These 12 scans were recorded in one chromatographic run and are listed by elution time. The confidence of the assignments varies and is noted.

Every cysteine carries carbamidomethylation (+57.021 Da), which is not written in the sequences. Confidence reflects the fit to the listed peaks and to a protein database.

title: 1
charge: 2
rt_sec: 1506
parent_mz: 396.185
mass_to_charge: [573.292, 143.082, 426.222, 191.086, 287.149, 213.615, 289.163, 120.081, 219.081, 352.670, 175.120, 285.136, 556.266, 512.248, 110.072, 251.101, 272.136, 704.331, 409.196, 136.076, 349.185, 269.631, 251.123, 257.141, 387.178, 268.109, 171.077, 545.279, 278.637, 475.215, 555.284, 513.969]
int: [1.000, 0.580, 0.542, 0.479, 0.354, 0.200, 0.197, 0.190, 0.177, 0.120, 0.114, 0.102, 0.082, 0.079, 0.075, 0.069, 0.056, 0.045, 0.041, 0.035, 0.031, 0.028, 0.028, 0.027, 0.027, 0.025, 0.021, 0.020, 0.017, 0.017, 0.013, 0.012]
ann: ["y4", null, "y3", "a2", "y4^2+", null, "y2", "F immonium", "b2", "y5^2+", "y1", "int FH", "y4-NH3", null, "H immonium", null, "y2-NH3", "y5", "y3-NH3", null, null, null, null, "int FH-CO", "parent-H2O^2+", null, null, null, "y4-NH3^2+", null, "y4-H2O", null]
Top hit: SMFHNR [secure, 99%]
Source protein: Protein arginine N-methyltransferase 1 (PRMT1, Q99873)
Residues: 79-84
Observed mass: 790.355 Da

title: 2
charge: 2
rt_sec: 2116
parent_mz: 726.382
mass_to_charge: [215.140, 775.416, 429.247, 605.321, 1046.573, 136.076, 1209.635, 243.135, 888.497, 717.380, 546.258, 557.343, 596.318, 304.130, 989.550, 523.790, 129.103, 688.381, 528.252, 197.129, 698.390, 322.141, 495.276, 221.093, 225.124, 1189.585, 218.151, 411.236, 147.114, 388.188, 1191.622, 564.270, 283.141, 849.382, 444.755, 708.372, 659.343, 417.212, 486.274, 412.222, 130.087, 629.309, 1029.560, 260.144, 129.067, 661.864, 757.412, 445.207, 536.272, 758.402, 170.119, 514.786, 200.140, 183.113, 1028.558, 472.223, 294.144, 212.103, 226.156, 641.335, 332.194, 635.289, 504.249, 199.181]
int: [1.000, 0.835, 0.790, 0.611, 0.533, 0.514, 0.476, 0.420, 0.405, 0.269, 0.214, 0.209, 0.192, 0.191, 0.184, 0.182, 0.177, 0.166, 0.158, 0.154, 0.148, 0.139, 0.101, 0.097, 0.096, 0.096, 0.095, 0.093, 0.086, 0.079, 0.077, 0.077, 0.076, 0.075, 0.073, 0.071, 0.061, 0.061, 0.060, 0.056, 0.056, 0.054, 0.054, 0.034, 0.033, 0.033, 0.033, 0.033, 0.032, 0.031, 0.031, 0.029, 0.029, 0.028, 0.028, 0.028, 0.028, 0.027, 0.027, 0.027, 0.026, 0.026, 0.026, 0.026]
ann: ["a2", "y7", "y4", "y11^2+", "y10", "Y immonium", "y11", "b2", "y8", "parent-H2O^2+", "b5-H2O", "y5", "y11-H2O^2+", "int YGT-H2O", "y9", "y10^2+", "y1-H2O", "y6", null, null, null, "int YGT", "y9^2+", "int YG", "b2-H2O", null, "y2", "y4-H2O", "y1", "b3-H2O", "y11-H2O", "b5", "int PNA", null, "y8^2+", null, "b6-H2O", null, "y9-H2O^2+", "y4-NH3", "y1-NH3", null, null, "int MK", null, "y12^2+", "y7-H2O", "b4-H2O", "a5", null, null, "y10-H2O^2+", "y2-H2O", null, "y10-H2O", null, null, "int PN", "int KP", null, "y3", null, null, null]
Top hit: EIYGTISMKPNAK [secure, 99%]
Source protein: Protein arginine N-methyltransferase 8 (PRMT8, Q9NR22)
Residues: 353-365
Observed mass: 1450.749 Da

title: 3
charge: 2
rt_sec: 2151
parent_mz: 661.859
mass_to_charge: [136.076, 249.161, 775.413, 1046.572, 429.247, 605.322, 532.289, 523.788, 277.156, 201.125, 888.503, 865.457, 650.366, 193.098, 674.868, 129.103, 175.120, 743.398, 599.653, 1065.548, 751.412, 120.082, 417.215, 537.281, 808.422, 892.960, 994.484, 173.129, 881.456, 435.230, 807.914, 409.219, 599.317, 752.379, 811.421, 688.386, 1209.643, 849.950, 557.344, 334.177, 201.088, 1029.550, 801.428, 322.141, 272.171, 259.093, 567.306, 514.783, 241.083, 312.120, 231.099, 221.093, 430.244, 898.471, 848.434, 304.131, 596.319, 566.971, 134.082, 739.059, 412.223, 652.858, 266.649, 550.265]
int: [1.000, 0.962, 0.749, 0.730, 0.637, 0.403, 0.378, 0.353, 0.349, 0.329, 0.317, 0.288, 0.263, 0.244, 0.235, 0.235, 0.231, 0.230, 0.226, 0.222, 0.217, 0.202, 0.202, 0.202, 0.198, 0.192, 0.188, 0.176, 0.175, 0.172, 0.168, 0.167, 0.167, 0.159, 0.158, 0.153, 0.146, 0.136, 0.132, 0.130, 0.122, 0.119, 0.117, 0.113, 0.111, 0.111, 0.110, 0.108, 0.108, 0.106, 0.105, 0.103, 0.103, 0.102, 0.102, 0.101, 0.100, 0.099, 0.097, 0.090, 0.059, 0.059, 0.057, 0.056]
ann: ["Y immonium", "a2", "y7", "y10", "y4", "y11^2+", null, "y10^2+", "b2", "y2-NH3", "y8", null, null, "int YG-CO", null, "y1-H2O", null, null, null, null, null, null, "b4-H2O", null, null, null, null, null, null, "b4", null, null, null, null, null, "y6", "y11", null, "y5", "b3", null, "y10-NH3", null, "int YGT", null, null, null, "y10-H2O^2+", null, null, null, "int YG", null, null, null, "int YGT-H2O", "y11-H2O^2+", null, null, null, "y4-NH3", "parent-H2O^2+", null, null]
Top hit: IYGTISMKPNAK [secure, 99%]
Source protein: Protein arginine N-methyltransferase 8 (PRMT8, Q9NR22)
Residues: 354-365
Observed mass: 1321.703 Da

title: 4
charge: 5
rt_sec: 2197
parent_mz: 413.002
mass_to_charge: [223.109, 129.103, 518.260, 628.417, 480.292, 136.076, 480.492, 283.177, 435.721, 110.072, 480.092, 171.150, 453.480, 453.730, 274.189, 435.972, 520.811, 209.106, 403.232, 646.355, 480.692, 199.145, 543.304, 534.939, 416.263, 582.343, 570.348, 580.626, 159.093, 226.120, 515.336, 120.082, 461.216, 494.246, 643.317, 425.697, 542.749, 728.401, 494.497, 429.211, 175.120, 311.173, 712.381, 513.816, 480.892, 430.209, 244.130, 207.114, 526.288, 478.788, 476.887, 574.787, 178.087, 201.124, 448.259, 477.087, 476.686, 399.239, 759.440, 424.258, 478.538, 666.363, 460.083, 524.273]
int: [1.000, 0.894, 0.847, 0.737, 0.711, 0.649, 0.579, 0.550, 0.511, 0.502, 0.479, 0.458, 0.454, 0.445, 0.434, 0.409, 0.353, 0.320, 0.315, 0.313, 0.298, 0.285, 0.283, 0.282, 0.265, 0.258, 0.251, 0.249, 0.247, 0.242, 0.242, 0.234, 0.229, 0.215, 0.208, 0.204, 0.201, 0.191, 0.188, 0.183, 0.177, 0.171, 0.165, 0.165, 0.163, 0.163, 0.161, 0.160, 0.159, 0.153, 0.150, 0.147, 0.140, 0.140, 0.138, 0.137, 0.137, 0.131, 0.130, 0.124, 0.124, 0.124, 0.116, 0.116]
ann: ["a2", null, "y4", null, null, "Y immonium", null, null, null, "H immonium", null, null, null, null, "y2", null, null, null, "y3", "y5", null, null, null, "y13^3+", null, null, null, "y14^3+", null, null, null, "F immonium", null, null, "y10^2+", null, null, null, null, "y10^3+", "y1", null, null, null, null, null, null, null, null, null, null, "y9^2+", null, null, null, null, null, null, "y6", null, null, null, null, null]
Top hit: SYAHFGIHEEMLKDEVR [secure, 99%]
Observed mass: 2059.974 Da

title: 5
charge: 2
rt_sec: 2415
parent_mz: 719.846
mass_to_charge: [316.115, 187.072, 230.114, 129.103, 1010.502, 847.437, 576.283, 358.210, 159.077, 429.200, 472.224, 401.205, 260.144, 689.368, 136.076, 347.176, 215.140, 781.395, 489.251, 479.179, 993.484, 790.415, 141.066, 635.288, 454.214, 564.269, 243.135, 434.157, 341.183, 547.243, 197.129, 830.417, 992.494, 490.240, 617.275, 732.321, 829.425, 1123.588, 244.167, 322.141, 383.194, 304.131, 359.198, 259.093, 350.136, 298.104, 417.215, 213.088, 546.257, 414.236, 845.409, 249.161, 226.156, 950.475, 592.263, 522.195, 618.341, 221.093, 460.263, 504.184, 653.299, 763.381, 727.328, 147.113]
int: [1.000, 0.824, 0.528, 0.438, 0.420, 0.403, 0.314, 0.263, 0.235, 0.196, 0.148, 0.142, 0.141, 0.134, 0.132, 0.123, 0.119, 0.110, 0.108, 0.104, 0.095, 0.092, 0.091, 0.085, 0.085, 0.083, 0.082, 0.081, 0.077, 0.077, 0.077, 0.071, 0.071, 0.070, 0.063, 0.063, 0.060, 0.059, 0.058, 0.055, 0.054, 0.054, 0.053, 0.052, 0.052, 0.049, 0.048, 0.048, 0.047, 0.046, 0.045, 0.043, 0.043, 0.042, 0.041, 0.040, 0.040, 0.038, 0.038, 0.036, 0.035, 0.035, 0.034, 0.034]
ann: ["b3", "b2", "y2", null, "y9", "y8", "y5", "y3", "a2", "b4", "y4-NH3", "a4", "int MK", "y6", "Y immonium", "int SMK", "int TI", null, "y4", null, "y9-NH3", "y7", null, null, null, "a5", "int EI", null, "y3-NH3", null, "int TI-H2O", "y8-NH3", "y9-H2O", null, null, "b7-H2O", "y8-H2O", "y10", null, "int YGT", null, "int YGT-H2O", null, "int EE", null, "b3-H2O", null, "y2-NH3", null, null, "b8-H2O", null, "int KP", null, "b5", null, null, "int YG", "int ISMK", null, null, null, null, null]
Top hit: GEEIYGTISMKPN [secure, 99%]
Source protein: Protein arginine N-methyltransferase 8 (PRMT8, Q9NR22)
Residues: 351-363
Observed mass: 1437.677 Da

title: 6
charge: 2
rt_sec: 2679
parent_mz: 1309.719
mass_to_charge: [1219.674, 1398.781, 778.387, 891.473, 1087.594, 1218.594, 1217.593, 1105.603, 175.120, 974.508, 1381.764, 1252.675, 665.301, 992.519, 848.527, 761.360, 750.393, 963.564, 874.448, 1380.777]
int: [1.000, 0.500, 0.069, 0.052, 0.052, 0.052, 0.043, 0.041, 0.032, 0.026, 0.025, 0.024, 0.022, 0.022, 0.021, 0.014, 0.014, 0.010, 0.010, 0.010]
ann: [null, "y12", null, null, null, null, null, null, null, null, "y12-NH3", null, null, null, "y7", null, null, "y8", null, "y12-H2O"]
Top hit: (+43.01)-ISDYSEKIIKANHLDNIITIFK [uncertain, 60%]; anything else [uncertain, 40%]
Observed mass: 2617.423 Da

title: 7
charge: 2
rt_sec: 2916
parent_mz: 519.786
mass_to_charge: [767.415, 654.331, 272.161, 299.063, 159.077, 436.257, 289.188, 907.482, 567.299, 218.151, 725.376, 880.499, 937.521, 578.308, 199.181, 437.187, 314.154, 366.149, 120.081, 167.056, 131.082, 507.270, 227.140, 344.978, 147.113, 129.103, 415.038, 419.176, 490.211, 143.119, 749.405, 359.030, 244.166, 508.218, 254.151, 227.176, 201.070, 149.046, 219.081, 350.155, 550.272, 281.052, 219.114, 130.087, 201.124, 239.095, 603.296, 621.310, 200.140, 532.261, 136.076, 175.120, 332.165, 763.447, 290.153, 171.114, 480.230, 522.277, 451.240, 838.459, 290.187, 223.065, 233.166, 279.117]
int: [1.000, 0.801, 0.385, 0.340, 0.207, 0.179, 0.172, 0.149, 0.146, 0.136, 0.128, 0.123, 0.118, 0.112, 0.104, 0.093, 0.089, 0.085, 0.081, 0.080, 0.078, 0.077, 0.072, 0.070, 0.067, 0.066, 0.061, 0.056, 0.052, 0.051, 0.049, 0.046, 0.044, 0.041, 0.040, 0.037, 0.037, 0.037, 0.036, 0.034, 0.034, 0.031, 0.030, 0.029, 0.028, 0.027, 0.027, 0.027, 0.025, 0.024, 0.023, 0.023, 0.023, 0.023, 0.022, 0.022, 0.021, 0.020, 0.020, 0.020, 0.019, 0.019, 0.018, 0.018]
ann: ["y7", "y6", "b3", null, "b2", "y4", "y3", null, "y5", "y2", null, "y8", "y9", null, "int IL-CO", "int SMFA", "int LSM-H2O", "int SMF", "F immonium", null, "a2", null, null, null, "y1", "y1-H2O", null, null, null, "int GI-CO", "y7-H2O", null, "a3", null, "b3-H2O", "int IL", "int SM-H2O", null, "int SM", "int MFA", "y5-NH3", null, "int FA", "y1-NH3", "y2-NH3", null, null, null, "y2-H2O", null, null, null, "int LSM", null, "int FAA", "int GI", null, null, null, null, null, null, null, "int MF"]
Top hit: TGILSMFAAK [secure, 99%]
Observed mass: 1037.557 Da

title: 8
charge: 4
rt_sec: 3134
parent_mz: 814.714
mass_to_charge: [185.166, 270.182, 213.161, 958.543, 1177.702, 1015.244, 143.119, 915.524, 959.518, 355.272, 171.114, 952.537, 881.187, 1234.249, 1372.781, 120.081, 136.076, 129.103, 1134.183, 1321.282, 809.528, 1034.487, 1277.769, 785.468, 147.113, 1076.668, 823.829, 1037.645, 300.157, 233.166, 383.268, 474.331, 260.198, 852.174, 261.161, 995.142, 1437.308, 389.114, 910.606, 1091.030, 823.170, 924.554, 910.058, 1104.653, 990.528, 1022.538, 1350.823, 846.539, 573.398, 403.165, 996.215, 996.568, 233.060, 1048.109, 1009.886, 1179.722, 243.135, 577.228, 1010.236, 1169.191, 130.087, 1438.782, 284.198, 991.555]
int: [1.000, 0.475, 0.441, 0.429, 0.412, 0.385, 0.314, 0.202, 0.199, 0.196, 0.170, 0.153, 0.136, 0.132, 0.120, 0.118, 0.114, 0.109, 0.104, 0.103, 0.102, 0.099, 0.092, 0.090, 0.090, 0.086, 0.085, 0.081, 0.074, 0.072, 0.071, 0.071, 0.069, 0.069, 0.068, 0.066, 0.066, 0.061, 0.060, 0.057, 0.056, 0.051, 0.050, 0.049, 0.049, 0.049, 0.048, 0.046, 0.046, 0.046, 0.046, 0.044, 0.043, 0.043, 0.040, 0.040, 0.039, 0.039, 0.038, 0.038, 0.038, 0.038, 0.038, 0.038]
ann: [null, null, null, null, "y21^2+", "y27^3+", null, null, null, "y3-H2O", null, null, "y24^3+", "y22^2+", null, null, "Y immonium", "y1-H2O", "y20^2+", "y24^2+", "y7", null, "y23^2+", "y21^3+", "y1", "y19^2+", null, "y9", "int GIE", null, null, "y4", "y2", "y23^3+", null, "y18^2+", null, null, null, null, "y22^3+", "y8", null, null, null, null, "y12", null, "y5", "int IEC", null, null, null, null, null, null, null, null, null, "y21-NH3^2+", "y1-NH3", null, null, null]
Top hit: (+42.01)-IGIECSSISDYAVKIVKANKLDHVVTIIK [probable, 90%]
Source protein: Protein arginine N-methyltransferase 1 (PRMT1, Q99873)
Residues: 115-143
Observed mass: 3254.827 Da

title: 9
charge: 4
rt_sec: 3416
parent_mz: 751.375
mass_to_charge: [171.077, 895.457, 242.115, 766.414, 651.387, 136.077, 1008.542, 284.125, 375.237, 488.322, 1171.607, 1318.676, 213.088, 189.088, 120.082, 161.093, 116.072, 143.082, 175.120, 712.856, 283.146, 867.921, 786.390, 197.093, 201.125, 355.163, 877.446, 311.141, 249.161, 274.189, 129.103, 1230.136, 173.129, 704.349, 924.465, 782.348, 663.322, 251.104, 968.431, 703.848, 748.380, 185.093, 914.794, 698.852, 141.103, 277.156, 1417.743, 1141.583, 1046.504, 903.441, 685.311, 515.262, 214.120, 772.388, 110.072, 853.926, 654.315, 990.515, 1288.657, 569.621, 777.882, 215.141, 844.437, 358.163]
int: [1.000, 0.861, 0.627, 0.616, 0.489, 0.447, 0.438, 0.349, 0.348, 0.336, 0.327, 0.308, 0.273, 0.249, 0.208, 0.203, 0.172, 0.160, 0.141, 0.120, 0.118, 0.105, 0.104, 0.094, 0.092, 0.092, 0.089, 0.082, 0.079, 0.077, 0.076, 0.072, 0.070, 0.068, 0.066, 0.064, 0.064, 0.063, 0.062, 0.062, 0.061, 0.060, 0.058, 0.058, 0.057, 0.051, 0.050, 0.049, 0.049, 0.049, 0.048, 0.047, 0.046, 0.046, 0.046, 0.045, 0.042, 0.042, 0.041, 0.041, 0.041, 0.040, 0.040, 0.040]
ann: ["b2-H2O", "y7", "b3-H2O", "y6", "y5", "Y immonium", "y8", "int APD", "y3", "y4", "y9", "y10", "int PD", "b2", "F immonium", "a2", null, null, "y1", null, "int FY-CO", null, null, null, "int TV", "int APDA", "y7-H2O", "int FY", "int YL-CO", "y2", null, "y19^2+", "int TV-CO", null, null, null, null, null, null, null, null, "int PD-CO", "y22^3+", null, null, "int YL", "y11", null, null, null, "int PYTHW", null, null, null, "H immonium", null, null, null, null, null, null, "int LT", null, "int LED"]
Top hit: STAPDAPYTHWKQTVFYLEDYLTVR at M+1 [probable, 90%]
Source protein: Protein arginine N-methyltransferase 8 (PRMT8, Q9NR22)
Residues: 325-349
Observed mass: 3001.471 Da (M+1 peak)

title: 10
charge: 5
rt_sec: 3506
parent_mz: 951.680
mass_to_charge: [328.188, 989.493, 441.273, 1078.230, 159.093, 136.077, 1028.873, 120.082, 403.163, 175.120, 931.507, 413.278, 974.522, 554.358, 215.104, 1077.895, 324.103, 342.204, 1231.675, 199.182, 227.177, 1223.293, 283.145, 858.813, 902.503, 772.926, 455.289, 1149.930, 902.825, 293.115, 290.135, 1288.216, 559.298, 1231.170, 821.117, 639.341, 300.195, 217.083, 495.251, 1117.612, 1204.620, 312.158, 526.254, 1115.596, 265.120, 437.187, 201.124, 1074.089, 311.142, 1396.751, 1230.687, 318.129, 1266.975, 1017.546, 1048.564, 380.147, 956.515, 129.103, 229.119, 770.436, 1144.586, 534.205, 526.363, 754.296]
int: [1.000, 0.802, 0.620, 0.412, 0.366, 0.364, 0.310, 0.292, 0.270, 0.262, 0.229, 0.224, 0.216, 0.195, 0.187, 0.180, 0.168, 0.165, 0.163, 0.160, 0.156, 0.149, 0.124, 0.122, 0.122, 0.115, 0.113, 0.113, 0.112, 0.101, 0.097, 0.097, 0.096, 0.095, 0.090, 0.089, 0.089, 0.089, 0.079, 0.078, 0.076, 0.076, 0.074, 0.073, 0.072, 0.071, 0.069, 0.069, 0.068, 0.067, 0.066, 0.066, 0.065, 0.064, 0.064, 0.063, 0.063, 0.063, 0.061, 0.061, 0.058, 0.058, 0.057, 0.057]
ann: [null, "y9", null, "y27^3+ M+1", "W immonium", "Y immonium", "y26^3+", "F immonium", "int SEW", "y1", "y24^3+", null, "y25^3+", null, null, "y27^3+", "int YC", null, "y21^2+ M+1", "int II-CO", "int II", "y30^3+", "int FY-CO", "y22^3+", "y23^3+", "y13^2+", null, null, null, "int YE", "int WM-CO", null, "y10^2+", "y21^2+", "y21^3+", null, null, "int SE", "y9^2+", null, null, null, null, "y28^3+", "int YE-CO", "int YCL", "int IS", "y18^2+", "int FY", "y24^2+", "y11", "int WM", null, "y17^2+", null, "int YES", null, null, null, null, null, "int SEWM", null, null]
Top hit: (+42.01)-DIIISEWMGYCLFYESMLNTVIFARDKWLKPGGLMFPDR [probable, 90%]
Source protein: Protein arginine N-methyltransferase 8 (PRMT8, Q9NR22)
Residues: 180-218
Observed mass: 4753.364 Da

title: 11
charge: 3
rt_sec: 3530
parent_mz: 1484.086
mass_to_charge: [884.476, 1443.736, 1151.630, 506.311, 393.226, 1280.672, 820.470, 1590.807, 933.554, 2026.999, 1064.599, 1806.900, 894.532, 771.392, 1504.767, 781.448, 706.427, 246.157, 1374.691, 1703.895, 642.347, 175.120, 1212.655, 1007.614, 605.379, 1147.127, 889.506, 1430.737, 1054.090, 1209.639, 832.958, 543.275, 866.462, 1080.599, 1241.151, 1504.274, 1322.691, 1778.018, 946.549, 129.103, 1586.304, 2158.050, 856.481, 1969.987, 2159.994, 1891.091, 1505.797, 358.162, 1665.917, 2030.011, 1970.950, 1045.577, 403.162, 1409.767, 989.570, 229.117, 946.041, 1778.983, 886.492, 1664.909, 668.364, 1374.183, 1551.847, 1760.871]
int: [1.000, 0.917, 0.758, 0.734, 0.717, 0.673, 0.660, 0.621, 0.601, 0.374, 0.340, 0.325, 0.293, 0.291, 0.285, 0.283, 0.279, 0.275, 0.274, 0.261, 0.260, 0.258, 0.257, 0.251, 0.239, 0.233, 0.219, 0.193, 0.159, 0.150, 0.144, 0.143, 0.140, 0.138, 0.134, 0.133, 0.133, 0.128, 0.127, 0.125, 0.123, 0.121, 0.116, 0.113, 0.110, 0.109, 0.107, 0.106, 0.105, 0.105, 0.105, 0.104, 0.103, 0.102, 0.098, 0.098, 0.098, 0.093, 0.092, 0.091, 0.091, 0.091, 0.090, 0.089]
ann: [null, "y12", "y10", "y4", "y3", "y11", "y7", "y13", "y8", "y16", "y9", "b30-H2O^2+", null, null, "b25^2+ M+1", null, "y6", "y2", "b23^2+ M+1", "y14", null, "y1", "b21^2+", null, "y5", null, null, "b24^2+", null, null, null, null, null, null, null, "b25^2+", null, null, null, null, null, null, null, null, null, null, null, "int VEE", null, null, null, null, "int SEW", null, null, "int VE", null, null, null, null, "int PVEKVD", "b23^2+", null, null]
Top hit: KVEEVELPVEKVDIIISEWMGYCLFYESMLNTVIFAR [probable, 90%]
Source protein: Protein arginine N-methyltransferase 8 (PRMT8, Q9NR22)
Residues: 168-204
Observed mass: 4449.236 Da

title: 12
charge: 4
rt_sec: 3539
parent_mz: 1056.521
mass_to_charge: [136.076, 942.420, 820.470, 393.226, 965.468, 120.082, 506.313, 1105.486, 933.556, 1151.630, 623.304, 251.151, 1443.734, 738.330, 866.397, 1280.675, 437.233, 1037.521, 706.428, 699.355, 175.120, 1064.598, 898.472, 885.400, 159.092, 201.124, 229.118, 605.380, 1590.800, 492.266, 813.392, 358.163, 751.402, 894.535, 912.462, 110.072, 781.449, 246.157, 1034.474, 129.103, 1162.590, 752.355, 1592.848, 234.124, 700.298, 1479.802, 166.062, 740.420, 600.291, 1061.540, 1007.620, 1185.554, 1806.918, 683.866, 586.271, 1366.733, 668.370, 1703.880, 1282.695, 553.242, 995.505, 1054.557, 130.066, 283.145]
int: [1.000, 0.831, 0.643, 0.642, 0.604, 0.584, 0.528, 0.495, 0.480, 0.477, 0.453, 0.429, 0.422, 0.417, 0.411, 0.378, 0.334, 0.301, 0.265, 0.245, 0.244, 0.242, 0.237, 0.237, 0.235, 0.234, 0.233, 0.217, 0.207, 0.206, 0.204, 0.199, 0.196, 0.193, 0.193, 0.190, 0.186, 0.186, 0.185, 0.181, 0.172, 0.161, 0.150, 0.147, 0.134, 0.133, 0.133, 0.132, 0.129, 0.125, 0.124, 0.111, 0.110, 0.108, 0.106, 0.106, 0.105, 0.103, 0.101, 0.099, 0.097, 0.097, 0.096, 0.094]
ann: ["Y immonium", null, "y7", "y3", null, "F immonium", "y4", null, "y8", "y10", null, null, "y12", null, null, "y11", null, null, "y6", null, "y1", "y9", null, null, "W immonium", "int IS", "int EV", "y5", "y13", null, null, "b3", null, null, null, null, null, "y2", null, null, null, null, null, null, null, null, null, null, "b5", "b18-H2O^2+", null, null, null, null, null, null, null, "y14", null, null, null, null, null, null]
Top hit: EEVELPVEKVDIIISEWMGYCLFYESMLNTVIFAR [probable, 90%]
Source protein: Protein arginine N-methyltransferase 8 (PRMT8, Q9NR22)
Residues: 170-204
Observed mass: 4222.055 Da

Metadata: organism=Homo sapiens. Spectra were acquired by HCD fragmentation.